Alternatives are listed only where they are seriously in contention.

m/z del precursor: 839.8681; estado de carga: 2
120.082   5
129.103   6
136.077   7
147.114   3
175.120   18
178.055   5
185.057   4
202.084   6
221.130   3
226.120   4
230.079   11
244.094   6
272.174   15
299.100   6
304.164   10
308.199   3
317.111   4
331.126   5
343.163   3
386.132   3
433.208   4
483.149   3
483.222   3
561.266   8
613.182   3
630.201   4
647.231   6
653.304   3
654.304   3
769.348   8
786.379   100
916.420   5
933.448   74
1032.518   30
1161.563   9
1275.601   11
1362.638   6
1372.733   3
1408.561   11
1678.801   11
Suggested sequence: DNSSNEVFPQGAEER (0.99)
Molecular formula: C68H103N21O29
Monoisotopic mass: 1677.7231 Da
Bonds covered: 11 of 14
Organism: Homo sapiens
Observed mass: 1677.722 Da
Ions assigned:
mz,ion
120.082,immonium F
175.120,y1
202.084,a2
226.120,internal PQ
230.079,b2
244.094,internal NE
299.100,b3-H2O
304.164,y2
317.111,b3
331.126,internal SNE
343.163,internal NEV
386.132,b4-H2O
433.208,y3
483.222,internal PQGAE
561.266,y5
630.201,b6-NH3
647.231,b6
769.348,y7-NH3
786.379,y7
916.420,y8-NH3
933.448,y8
1032.518,y9
1161.563,y10
1275.601,y11
1362.638,y12

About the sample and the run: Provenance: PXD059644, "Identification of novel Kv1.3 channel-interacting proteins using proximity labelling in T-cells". This sample is of Homo sapiens origin. Proteins were cut into peptides with trypsin. Analysis was carried out on Q Exactive. These are deconvoluted peaks, so an ion of higher charge, the precursor included, can appear at its 1+ m/z.